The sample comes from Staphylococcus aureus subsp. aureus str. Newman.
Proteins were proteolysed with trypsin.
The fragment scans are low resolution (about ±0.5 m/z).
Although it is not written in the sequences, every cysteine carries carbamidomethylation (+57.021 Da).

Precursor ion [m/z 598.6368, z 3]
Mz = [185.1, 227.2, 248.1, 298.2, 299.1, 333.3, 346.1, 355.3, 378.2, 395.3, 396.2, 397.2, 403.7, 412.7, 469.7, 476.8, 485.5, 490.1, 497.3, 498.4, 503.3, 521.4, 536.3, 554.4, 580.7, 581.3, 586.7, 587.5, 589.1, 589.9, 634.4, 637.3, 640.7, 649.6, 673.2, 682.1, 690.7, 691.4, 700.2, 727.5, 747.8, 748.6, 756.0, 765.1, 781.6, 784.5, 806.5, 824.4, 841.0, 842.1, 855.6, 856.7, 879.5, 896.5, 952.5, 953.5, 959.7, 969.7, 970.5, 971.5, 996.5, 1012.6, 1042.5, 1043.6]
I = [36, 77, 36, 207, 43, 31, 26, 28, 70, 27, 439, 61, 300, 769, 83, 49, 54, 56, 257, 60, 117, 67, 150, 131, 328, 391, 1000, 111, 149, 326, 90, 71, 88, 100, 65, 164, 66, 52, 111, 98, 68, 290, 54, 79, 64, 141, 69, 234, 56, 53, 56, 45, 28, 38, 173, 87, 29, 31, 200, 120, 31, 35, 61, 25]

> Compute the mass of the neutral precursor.
Using (m/z − 1.00728) × 3, the mass is 1792.889 Da.

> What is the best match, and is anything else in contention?
EK[Label:13C(6)15N(2)]VGVMFGNPETTPGGR[Label:13C(6)15N(4)]
Reliability: confident, 99%

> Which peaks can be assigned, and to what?
| m/z | ion |
|---|---|
| 185.1 | y1+ |
| 248.1 | b2-H2O+ |
| 378.2 | y4-H2O+ |
| 396.2 | y4+ |
| 397.2 | y4+ M+1 |
| 403.7 | y8-H2O++ |
| 412.7 | y8++ |
| 469.7 | y9++ |
| 476.8 | b9-H2O++ |
| 497.3 | y5+ |
| 503.3 | b5-H2O+ |
| 521.4 | b5+ |
| 581.3 | y6-NH3+ |
| 589.9 | b11-H2O++ |
| 634.4 | b6-H2O+ |
| 637.3 | y12++ |
| 649.6 | b12++ |
| 700.2 | b13++ |
| 727.5 | y7+ |
| 748.6 | b14++ |
| 765.1 | y15++ |
| 824.4 | y8+ |
| 952.5 | b9-H2O+ |
| 953.5 | b9-H2O+ M+1 |
| 970.5 | b9+ |
| 971.5 | b9+ M+1 |

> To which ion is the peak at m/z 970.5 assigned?
The ion observed at m/z 970.5 is b9+. It represents the first 9 residues (EKVGVMFGN), charge 1+.

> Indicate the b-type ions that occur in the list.
b5, b9, b12, b13 and b14.

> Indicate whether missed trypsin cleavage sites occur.
Zero missed sites.